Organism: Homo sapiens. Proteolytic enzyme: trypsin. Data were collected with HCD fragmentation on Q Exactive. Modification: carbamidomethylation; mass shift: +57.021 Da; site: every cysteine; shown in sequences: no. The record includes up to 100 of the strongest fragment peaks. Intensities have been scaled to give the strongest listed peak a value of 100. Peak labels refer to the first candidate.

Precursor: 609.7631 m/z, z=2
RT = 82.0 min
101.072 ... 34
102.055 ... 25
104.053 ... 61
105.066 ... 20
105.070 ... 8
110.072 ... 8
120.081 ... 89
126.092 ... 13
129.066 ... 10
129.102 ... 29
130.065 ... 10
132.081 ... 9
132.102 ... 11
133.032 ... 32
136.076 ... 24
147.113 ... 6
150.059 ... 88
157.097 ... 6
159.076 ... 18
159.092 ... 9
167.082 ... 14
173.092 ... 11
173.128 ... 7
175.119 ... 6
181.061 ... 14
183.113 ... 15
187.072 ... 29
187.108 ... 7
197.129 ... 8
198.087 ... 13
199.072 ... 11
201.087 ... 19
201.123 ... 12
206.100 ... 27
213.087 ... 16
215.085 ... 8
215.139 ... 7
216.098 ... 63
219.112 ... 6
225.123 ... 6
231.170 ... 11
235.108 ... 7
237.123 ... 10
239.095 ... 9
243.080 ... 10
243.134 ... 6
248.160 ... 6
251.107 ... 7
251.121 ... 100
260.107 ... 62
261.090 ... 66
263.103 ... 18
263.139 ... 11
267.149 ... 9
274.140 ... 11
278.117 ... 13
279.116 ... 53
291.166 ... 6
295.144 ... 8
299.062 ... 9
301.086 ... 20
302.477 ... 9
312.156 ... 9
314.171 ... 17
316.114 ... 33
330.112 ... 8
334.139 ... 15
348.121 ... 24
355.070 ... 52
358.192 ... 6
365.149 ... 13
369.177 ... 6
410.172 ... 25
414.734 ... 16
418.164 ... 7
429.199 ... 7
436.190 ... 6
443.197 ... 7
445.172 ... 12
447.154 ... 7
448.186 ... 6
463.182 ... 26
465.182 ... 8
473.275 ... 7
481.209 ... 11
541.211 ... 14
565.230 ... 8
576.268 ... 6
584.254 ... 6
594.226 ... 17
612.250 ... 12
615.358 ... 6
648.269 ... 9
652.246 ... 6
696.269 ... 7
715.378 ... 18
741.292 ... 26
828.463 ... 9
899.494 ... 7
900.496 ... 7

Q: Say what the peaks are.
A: y1 150.06, y2 278.12, y3 365.15, b2 279.12, b4 541.21, b5 612.25, b6 741.29, y2-H2O 260.11, y2-NH3 261.09, y3-NH3 348.12, a2 251.12, a5 584.25, internal AEL 314.17, internal DAE 316.11, internal FDA 334.14, internal FFD 410.17, internal DAEL 429.20, internal FDAE 463.18, internal FFDA 481.21, imm(Q) 101.07, imm(E) 102.06, imm(M) 104.05, imm(F) 120.08

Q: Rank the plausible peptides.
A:
1. MFFDAELSQM | 99%

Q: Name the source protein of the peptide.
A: Keratin, type II cytoskeletal 5 (KRT5, P13647), residues 305 to 314.

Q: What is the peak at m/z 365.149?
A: m/z 365.149 is identified as y3, representing the last 3 residues (SQM), charge 1+.

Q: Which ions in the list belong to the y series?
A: y1, y2 and y3.

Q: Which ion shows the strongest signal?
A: Ion: a2. m/z: 251.121. Corresponds to the first 2 residues (MF), charge 1+, minus CO.